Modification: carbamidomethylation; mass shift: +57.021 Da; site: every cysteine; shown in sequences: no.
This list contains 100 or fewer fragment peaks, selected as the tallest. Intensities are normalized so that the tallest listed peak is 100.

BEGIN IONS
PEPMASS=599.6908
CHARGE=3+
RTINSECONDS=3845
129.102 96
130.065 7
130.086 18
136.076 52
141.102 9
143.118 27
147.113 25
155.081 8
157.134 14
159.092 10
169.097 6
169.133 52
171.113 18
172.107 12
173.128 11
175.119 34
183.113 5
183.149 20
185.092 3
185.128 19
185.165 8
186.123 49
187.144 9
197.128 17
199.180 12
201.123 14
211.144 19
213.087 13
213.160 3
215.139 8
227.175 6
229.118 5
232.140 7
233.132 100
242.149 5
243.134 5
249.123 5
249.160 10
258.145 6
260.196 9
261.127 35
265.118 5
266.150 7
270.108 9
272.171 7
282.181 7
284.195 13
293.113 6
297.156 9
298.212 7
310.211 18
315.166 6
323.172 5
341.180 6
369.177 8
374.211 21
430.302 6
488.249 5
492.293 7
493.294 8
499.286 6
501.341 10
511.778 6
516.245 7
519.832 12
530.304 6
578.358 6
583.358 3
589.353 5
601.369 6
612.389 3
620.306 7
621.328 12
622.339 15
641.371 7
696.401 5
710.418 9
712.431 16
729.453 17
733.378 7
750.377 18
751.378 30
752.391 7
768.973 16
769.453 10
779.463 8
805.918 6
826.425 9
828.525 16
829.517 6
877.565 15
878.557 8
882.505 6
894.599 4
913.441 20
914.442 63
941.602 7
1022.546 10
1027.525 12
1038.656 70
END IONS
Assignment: M[+15.9949]IIAEGKPLVEVAGLIK (very strong, 99%)
Modified residues: oxidation on M1
Elemental formula: C82H145N19O23S
Calculated monoisotopic mass: 1796.0481 Da
Mass error: +1.3 ppm
Backbone bonds with an ion: 12 of 16
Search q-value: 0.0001
Precursor neutral mass: 1796.051 Da
Fragment assignments: 147.113: y1; 260.196: y2; 187.144: y3^2+; 430.302: y4; 501.341: y5; 729.453: y7; 828.525: y8; 941.602: y9; 1038.656: y10; 519.832: y10^2+; 612.389: y12^2+; 712.431: y14^2+; 768.973: y15^2+; 261.127: b2; 374.211: b3; 129.102: y1-H2O; 130.086: y1-NH3; 197.128: b2-CH4SO; 310.211: b3-CH4SO; 233.132: a2; 578.358: precursor-CH4SO^3+; 242.149: internal-AGL; 284.195: internal-GLI; 297.156: internal-EGK-H2O; 298.212: internal-IIA; 315.166: internal-EGK

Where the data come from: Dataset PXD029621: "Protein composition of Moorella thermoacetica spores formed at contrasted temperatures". The sample under study is from Moorella thermoacetica ATCC 39073. Conditions of this sample: strain: ATCC 39073; material: spores; treatment: sporulation at 55 °C; medium: meat liver agar; extract: total spore protein extract. Digested with trypsin. For these measurements the instrument was Exactive Plus and fragmentation was done by HCD.